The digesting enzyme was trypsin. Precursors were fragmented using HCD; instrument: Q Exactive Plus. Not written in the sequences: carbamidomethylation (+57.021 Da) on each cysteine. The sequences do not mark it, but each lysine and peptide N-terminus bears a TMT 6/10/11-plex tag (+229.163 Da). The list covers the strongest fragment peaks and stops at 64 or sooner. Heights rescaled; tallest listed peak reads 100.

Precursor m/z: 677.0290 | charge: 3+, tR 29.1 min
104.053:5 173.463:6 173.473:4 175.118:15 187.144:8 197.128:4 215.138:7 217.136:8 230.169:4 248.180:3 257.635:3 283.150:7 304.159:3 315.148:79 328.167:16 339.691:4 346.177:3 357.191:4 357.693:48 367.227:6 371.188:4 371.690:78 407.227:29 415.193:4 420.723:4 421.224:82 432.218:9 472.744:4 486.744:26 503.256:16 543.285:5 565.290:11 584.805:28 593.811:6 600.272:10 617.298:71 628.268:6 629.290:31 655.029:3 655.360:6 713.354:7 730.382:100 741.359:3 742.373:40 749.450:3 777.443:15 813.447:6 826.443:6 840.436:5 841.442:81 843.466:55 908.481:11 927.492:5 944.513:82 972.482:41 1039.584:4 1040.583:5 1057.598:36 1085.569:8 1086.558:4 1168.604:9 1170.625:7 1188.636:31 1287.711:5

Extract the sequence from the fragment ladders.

The precursor ion at m/z 677.0290 carries charge 3+, so its neutral mass is 2028.065 Da.

Here is the y series, read from the C-terminus and starting from water plus a proton (19.018):
y1 175.118: +156.100 = R
y2 304.159: +129.041 = E
y3 432.218: +128.059 = Q
y4 503.256: +71.038 = A
y5 617.298: +114.042 = N
y6 730.382: +113.084 = L/I
y7 843.466: +113.084 = L/I
y8 944.513: +101.047 = T
y9 1057.598: +113.085 = L/I
y10 1188.636: +131.038 = M
y11 1287.711: +99.075 = V
End of the y ladder to MH+: 741.36 = a stretch of undetermined residues

b ions: N-terminus first, starting mass one proton (1.007):
b1 367.227: +366.220 = H with the terminal +229.16
b3 629.290: +262.063 = a gap, perhaps D + M(+15.99), or M + M
b4 742.373: +113.083 = L/I
b5 841.442: +99.069 = V
b6 972.482: +131.040 = M
b7 1085.569: +113.087 = L/I

Together the steps give H{262.063}LVMLTLLNAQER, with each open stretch written as its mass. Leu and Ile weigh the same, so both are written L.

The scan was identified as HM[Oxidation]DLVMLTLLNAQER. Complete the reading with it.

The gap of 262.063 is M[Oxidation]D, calculated 262.062.
Calculated mass 2028.070 Da; observed 2028.065 Da.

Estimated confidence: 99%
Labelled peaks: 104.053 = Imm-M, 175.118 = y1, 187.144 = internal-LT-CO, 197.128 = internal-LT-H2O, 215.138 = internal-LT, 230.169 = cleaved tag, 257.635 = b2²⁺, 304.159 = y2, 315.148 = b3²⁺, 328.167 = internal-MLT-H2O, 346.177 = internal-MLT, 367.227 = b1, 371.690 = b4²⁺, 415.193 = y3-NH3, 421.224 = b5²⁺, 432.218 = y3, 486.744 = b6²⁺, 503.256 = y4, 543.285 = b7²⁺, 565.290 = b3-CH4SO, 584.805 = b8-H2O²⁺, 593.811 = b8²⁺, 600.272 = y5-NH3, 617.298 = y5, 629.290 = b3, 713.354 = y6-NH3, 730.382 = y6, 742.373 = b4, 777.443 = b5-CH4SO, 813.447 = a5, 826.443 = y7-NH3, 841.442 = b5, 843.466 = y7, 908.481 = b6-CH4SO, 927.492 = y8-NH3, 944.513 = y8, 972.482 = b6, 1039.584 = y9-H2O, 1040.583 = y9-H2O+i, 1057.598 = y9, 1085.569 = b7, 1168.604 = b8-H2O, 1170.625 = y10-H2O, 1188.636 = y10, 1287.711 = y11